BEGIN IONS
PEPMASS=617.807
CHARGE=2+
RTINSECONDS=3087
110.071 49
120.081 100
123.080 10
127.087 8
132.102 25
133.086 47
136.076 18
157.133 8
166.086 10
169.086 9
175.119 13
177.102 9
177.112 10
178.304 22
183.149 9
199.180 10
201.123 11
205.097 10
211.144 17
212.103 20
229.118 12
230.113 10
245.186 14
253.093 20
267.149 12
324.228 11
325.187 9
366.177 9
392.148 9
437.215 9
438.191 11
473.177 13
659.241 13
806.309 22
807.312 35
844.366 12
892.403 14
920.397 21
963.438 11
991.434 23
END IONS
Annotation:
* 132.102 = y_1 +L
* 245.186 = y_2 +L
* 205.097 = b_2 +FG
* 806.309 = b_7
* 177.102 = a_2
* 366.177 = internal HDL
* 437.215 = internal HDLA
* 473.177 = internal GYHD
* 110.071 = immonium H
* 120.081 = immonium F
* 136.076 = immonium Y
Matches:
  FGEGYHDLALL (60%)
Observed mass: 1233.599 Da

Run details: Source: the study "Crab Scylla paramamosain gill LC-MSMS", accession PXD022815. The sample derives from Scylla paramamosain. The peptides result from digestion with trypsin. MS instrument: Orbitrap Fusion Lumos | fragmentation: HCD.